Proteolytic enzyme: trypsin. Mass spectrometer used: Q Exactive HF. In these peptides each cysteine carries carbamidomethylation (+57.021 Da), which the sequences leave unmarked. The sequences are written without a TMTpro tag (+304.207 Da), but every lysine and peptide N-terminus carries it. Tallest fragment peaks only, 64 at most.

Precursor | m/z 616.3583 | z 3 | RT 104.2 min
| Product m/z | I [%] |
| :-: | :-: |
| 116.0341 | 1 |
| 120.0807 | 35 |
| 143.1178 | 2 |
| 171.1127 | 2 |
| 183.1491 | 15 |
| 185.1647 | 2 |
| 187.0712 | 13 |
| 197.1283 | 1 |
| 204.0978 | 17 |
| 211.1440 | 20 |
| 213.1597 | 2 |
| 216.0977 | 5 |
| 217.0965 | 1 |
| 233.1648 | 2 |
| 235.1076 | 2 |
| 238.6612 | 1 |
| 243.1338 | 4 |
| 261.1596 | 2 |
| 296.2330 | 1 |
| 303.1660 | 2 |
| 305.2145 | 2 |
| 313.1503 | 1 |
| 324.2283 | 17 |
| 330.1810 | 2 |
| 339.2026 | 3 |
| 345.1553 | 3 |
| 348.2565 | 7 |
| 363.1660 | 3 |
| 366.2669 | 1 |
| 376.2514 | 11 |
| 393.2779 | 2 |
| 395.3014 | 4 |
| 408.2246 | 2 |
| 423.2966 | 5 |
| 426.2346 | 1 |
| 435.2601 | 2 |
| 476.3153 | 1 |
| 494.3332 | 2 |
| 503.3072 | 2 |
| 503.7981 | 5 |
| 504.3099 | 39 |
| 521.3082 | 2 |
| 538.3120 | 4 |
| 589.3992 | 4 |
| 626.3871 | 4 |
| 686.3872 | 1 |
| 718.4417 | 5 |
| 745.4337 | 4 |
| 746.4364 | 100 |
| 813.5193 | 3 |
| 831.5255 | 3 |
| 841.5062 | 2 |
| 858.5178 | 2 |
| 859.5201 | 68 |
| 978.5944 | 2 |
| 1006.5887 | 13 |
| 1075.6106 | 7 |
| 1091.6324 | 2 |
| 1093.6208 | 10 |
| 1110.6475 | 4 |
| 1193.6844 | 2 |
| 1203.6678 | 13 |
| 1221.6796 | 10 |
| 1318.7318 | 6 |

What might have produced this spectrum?
AQLELFSQPLLVAN - confident, 99%

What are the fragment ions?
mz,ion
116.03,y1-17
120.08,immonium F
143.12,int(VA-28)
171.11,int(VA)
183.15,int(PL-28)
185.16,int(LV-28)
187.07,y2-17
204.10,y2
211.14,int(PL)
213.16,int(LV)
216.10,int(SQ)
217.10,int(FS-18)
233.16,int(LF-28)
235.11,int(FS)
243.13,int(LE)
261.16,int(LF)
303.17,y3
305.21,intact tag
313.15,int(SQP)
324.23,int(PLL)
339.20,int(QPL)
345.16,int(FSQ-18)
348.26,a1
363.17,int(FSQ)
376.25,b1
423.30,int(PLLV)
426.23,int(SQPL)
476.32,a2
494.33,int(PLLVA)
504.31,b2
589.40,a3
626.39,y6
718.44,a4
746.44,b4
831.53,a5
841.51,b5-18
859.52,b5
978.59,a6
1006.59,b6
1075.61,b7-18
1093.62,b7
1193.68,a8
1203.67,b8-18
1221.68,b8
1318.73,b9

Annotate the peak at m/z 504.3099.
m/z: 504.3099 | Ion: b2 | Description: the first 2 residues (AQ), charge 1+